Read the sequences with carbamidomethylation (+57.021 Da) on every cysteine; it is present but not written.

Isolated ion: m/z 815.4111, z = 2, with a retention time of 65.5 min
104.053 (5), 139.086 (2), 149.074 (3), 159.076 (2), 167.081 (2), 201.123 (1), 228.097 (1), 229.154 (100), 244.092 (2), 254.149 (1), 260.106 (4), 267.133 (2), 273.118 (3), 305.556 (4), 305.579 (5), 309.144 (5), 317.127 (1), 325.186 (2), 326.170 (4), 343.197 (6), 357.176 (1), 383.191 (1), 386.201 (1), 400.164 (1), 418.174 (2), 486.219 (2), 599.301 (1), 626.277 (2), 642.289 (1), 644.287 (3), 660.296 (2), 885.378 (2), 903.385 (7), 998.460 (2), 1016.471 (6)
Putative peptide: MQGTLEDQIISANPL, probability 99%
Error: -0.2 ppm | Explained intensity: 83% | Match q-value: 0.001
Peak labels: 104.053: imm(M) | 159.076: GT internal | 201.123: IS internal | 229.154: y2 | 244.092: DQ internal | 260.106: b2 | 273.118: SAN internal | 317.127: b3 | 325.186: y3-H2O | 326.170: y3-NH3 | 343.197: y3 | 357.176: DQI internal | 386.201: ISAN internal | 400.164: b4-H2O | 418.174: b4 | 486.219: LEDQ internal | 642.289: b6-H2O | 660.296: b6 | 885.378: b8-H2O | 903.385: b8 | 998.460: b9-H2O | 1016.471: b9

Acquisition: The sample comes from Mus musculus. The sample: treatment: pulsed SILAC heavy lysine diet. Digestion of the proteins employed trypsin. The fragmentation method was HCD.